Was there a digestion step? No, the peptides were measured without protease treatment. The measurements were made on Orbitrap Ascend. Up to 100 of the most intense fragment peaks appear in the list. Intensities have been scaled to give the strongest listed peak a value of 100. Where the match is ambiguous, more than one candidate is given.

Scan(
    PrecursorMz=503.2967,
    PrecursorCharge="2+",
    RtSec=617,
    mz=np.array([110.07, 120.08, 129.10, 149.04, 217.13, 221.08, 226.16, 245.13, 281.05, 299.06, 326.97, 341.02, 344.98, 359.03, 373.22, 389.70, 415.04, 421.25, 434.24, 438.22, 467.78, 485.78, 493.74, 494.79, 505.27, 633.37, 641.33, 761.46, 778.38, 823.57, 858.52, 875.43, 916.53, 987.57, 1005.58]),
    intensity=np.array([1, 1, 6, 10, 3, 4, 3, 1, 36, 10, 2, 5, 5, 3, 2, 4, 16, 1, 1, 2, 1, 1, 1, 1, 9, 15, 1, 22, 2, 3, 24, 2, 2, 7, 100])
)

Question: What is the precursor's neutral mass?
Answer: The m/z less the proton mass (1.00728), all multiplied by 2, is 1004.579 Da.

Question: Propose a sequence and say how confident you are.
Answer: FPKKASRTA 99%

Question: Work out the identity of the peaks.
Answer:
- 434.24: y4
- 505.27: y5
- 633.37: y6
- 761.46: y7
- 858.52: y8
- 245.13: b2
- 373.22: b3
- 916.53: b8
- 421.25: y8-NH3++
- 217.13: a2
- 1005.58: parent
- 120.08: immonium F